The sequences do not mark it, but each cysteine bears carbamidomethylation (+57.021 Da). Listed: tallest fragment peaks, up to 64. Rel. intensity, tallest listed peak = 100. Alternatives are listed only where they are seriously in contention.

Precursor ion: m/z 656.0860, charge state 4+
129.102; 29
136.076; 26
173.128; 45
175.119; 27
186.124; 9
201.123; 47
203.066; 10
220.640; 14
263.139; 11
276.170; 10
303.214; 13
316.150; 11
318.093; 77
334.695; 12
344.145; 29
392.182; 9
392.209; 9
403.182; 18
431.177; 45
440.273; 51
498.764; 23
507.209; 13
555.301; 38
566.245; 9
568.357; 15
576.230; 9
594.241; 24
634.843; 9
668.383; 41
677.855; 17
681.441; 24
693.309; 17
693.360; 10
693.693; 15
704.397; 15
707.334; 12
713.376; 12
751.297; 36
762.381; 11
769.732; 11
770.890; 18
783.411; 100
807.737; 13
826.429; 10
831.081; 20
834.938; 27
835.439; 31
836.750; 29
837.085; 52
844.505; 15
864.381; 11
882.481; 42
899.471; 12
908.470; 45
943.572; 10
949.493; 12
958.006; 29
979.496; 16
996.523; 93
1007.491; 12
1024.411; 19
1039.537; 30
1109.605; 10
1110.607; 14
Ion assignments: 175.119 -> y1; 303.214 -> y2; 440.273 -> y3; 220.640 -> y3²⁺; 555.301 -> y4; 668.383 -> y5; 334.695 -> y5²⁺; 783.411 -> y6; 392.209 -> y6²⁺; 882.481 -> y7; 996.523 -> y8; 498.764 -> y8²⁺; 1109.605 -> y9; 677.855 -> y12²⁺; 713.376 -> y13²⁺; 770.890 -> y14²⁺; 834.938 -> y15²⁺; 908.470 -> y16²⁺; 958.006 -> y17²⁺; 1039.537 -> y18²⁺; 693.360 -> y18³⁺; 807.737 -> y21³⁺; 836.750 -> y22³⁺; 201.123 -> b2; 316.150 -> b3; 431.177 -> b4; 979.496 -> y8-NH3; 762.381 -> y14-NH3²⁺; 826.429 -> y15-NH3²⁺; 899.471 -> y16-H2O²⁺; 949.493 -> y17-NH3²⁺; 173.128 -> a2; 403.182 -> a4; 203.066 -> internal SD; 263.139 -> internal YV; 276.170 -> internal FK; 318.093 -> internal SDD; 344.145 -> internal DDL; 392.182 -> internal DLY; 507.209 -> internal DDLY; 136.076 -> immonium Y; 693.693 -> y18³⁺ iso1; 835.439 -> y15²⁺ iso1; 837.085 -> y22³⁺ iso1; 1110.607 -> y9 iso1
Rank 1: ISDDLYVFKDASGTINVDIDHKR
Certainty: 0.99
Formula: C115H181N31O39; Monoisotopic mass: 2620.3133 Da; Precursor mass error: +0.6 ppm; Explained intensity: 80%; Backbone bonds with an ion: 20 of 22; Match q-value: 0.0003; Source protein: Protein YgiW (ygiW, P0ADU6); Residues: 71-93; Organism: Escherichia coli; Measured neutral mass: 2620.315 Da; Order not fixed by the main ion series: S12-T14

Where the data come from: In terms of species, the sample is from Escherichia coli. The study develops a neural network (xiRT) to predict chromatographic retention times of crosslinked peptides and uses them to rescore crosslink identifications. Data come from a DSS-crosslinked E. coli lysate separated by SEC, SCX, hSAX and reversed-phase chromatography, and from a crosslinked Fanconi anaemia monoubiquitin ligase complex separated by SCX and reversed phase. Sample conditions: material: Fanconi anaemia monoubiquitin ligase complex; extract: SCX fractionation; fraction: SCX 25 to 28. The peptides come from proteins digested with trypsin. Instrument of acquisition: Q Exactive.